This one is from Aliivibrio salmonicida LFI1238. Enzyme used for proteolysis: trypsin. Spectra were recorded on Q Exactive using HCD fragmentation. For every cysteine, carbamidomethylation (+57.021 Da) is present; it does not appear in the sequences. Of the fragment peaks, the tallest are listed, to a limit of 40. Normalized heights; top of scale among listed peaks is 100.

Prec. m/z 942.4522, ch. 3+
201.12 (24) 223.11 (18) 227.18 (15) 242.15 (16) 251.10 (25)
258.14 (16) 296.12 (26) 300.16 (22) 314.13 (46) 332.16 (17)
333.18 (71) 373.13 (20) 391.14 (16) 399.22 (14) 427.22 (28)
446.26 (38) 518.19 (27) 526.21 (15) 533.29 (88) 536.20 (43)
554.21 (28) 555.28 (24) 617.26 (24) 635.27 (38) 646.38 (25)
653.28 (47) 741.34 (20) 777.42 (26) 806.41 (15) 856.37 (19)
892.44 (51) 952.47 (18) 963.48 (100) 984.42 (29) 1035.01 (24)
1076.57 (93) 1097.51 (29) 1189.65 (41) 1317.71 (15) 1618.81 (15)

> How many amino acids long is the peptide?
It has 27 residues.

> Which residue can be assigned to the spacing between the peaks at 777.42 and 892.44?
The peaks are 115.02 apart, matching aspartate (D) with residue mass 115.03.

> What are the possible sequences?
TSDSYVPSEIQGEDGAILADMISIGEK
Est. probability: 99%

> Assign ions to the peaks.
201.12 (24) [internal IS] 223.11 (18) [internal SY-CO] 227.18 (15) [internal IL] 242.15 (16) [internal IQ] 251.10 (25) [internal SY]
258.14 (16) [y2-H2O] 296.12 (26) [internal PSE-H2O] 300.16 (22) [internal LAD] 314.13 (46) [internal PSE] 332.16 (17) [internal MIS]
333.18 (71) [y3] 373.13 (20) [b4-H2O] 391.14 (16) [b4] 399.22 (14) [?] 427.22 (28) [internal PSEI]
446.26 (38) [y4] 518.19 (27) [?] 526.21 (15) [a5] 533.29 (88) [y5] 536.20 (43) [b5-H2O]
554.21 (28) [b5] 555.28 (24) [internal PSEIQ] 617.26 (24) [?] 635.27 (38) [b6-H2O] 646.38 (25) [y6]
653.28 (47) [b6] 741.34 (20) [?] 777.42 (26) [y7] 806.41 (15) [?] 856.37 (19) [?]
892.44 (51) [y8] 952.47 (18) [?] 963.48 (100) [y9] 984.42 (29) [?] 1035.01 (24) [?]
1076.57 (93) [y10] 1097.51 (29) [?] 1189.65 (41) [y11] 1317.71 (15) [y13] 1618.81 (15) [y16]

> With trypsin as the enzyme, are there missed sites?
None were missed.

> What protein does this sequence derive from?
NADP or NAD utilising oxidoreductase (VSAL_II0842, B6ESA9), residues 231 to 257.

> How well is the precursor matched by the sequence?
The m/z calculates to 942.4514, so the error is +0.8 ppm.